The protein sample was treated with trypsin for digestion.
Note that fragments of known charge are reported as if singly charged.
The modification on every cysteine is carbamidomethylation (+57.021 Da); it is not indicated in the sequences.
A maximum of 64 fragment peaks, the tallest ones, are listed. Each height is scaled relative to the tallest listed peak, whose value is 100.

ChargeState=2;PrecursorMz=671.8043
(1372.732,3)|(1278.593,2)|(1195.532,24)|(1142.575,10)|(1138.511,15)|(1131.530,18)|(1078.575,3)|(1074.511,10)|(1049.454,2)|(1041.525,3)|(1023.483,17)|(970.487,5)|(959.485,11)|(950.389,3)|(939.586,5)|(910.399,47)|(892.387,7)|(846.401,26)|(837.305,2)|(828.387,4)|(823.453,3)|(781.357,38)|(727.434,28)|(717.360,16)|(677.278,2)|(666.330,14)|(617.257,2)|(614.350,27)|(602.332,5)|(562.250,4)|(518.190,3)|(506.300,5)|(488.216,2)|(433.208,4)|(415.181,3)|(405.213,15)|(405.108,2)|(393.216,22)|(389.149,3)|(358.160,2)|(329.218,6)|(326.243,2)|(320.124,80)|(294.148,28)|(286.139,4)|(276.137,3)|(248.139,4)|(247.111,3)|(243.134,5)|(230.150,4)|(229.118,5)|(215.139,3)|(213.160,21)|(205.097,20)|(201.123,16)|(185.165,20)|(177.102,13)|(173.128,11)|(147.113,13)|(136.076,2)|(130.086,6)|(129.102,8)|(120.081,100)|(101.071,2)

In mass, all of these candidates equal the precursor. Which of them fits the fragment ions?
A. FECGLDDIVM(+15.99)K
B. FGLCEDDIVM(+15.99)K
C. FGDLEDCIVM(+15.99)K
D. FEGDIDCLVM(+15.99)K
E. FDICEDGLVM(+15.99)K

C. b and y ions matched to peaks: 8 for A, 11 for B, 18 for C, 12 for D and 8 for E.

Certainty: very high
Marked peaks: 147.11: y1 | 294.15: y2 | 393.22: y3 | 506.30: y4 | 666.33: y5 | 781.36: y6 | 910.40: y7 | 1023.48: y8 | 1138.51: y9 | 1195.53: y10 | 205.10: b2 | 320.12: b3 | 433.21: b4 | 562.25: b5 | 677.28: b6 | 837.31: b7 | 950.39: b8 | 1049.45: b9 | 129.10: y1-H2O | 130.09: y1-NH3 | 230.15: y2-CH4SO | 276.14: y2-H2O | 329.22: y3-CH4SO | 602.33: y5-CH4SO | 717.36: y6-CH4SO | 846.40: y7-CH4SO | 892.39: y7-H2O | 959.49: y8-CH4SO | 1074.51: y9-CH4SO | 1131.53: y10-CH4SO | 177.10: a2 | 405.21: a4 | 185.17: int IV-CO | 201.12: int DL-CO | 213.16: int IV | 215.14: int LE-CO | 229.12: int DL | 243.13: int LE | 247.11: int VM(+15.99) | 286.14: int GDL | 358.16: int DLE | 389.15: int DCI | 405.11: int EDC | 415.18: int GDLE | 488.22: int DCIV | 518.19: int LEDC | 120.08: F immonium